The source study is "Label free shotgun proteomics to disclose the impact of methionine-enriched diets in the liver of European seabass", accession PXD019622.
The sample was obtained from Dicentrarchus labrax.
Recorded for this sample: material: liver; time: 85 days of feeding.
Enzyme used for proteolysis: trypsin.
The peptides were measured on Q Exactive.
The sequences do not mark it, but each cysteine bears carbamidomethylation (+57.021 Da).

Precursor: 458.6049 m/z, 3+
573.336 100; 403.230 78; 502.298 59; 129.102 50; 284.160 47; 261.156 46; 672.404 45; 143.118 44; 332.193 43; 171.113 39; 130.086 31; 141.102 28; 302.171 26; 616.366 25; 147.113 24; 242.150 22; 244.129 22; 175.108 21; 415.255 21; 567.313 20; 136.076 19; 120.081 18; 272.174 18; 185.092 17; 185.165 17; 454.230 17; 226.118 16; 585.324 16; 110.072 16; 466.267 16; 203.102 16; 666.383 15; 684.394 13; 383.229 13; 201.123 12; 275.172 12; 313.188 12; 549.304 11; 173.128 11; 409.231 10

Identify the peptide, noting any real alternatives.
TTVLSTVVAVAANK
Confidence in the match: 99%

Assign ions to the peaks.
147.113 [y1] | 261.156 [y2] | 332.193 [y3] | 403.230 [y4] | 502.298 [y5] | 573.336 [y6] | 672.404 [y7] | 203.102 [b2] | 302.171 [b3] | 415.255 [b4] | 129.102 [y1-H2O] | 130.086 [y1-NH3] | 244.129 [y2-NH3] | 185.092 [b2-H2O] | 284.160 [b3-H2O] | 585.324 [b6-H2O] | 684.394 [b7-H2O] | 175.108 [a2] | 143.118 [internal-VA-CO] | 171.113 [internal-VA] | 173.128 [internal-TV-CO] | 201.123 [internal-TV] | 242.150 [internal-AVA] | 313.188 [internal-AVAA]

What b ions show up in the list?
b2, b3 and b4.